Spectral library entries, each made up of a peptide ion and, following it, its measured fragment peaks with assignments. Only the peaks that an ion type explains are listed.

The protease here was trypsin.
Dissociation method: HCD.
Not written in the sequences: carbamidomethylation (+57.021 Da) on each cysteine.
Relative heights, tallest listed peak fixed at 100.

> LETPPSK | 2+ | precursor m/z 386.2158
- 102.06|9.28 = immonium E
- 129.10|25.76 = y1-H2O
- 130.09|10.31 = y1-NH3
- 147.11|18.53 = y1
- 171.11|21.61 = int(TP-CO)
- 181.10|5.91 = int(TP-H2O)
- 185.09|5.42 = int(PS)
- 199.11|14.36 = int(TP)
- 215.14|83.74 = a2
- 234.14|11.21 = y2
- 243.13|39.99 = b2
- 264.14|5.94 = int(PPS-H2O)
- 282.15|7.49 = int(PPS)
- 313.19|6.27 = y3-H2O
- 331.20|45.02 = y3
- 410.24|9.35 = y4-H2O
- 428.25|100.00 = y4
- 511.29|13.88 = y5-H2O
- 529.30|43.68 = y5
- 640.33|16.54 = y6-H2O
- 658.34|9.68 = y6
Reliability: high

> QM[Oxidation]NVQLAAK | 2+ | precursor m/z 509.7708
- 129.10|100.00 = y1-H2O
- 130.09|31.83 = y1-NH3
- 147.11|57.04 = y1
- 201.12|17.09 = y2-NH3
- 218.15|31.72 = y2
- 259.07|25.63 = b2-NH3
- 289.19|28.86 = y3
- 373.12|24.88 = b3-NH3
- 402.27|20.18 = y4
- 530.33|20.18 = y5
- 743.44|25.00 = y7
Reliability: high

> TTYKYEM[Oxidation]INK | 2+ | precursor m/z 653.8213
- 129.10|100.00 = y1-H2O
- 130.09|41.60 = y1-NH3
- 136.08|51.71 = immonium Y
- 147.11|19.81 = y1
- 175.11|31.76 = a2
- 185.09|13.06 = b2-H2O
- 203.10|26.00 = b2
- 244.13|10.93 = y2-NH3
- 261.16|26.73 = y2
- 292.17|22.22 = int(YK)
- 348.16|8.18 = b3-H2O
- 440.15|9.28 = int(YEM[Oxidation])
- 457.28|10.30 = y4-CH4SO
- 521.28|8.14 = y4
- 552.77|4.10 = y8++
- 586.32|6.71 = y5-CH4SO
- 650.31|12.01 = y5
- 657.32|6.34 = b5
- 749.39|24.41 = y6-CH4SO
- 786.37|6.65 = b6
- 813.38|28.69 = y6
- 877.48|12.67 = y7-CH4SO
- 941.48|11.60 = y7
- 1040.54|12.34 = y8-CH4SO
- 1104.54|12.47 = y8
Reliability: high